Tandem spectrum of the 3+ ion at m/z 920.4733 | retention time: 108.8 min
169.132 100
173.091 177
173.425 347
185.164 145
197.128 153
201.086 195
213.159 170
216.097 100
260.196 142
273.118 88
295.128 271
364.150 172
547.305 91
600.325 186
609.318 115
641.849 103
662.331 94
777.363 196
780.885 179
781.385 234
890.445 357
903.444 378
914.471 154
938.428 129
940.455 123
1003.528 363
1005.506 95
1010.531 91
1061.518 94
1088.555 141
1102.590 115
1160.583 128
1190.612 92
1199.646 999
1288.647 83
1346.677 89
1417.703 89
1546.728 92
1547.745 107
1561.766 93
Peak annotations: none
Hits: unassigned
Observed mass: 2758.398 Da

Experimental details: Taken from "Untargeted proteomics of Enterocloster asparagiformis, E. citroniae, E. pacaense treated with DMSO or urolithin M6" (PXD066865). Recorded for this sample: material: cell lysate; treatment: vehicle (DMSO); time: 4 h. enzyme=trypsin. Data acquired on Orbitrap Fusion.